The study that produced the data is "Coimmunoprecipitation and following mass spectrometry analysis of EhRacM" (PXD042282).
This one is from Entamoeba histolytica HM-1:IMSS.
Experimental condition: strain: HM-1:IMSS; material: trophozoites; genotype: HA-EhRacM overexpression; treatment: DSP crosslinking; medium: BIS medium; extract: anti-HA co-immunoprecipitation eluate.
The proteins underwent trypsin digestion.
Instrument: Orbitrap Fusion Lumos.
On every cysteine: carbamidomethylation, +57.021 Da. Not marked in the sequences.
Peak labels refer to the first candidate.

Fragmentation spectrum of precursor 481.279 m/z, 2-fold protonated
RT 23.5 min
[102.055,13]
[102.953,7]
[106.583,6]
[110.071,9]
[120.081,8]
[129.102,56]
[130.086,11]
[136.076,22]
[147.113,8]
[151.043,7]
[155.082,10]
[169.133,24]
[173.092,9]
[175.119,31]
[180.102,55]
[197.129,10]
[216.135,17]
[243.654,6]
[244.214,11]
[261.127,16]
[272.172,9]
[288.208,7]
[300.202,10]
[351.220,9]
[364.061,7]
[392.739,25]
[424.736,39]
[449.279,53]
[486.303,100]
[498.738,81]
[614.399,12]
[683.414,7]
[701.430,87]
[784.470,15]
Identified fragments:
175.119  y1 +R
486.303  y4 +PTL
243.654  y4(2+)
614.399  y5 +K
701.430  y6 +S
351.220  y6(2+)
424.736  y7(2+) +M(+15.99)
261.127  b2 +LM(+15.99)
683.414  y6-H2O
784.470  y7-CH4SO
392.739  y7-CH4SO(2+)
197.129  b2-CH4SO
449.279  precursor-CH4SO(2+)
Top candidate: LM(+15.99)SKPTLR (confidence 0.99)
Modified residues: oxidation on M2
Calculated monoisotopic mass: 960.5426 Da
Residues whose order the peaks leave open: P5-L7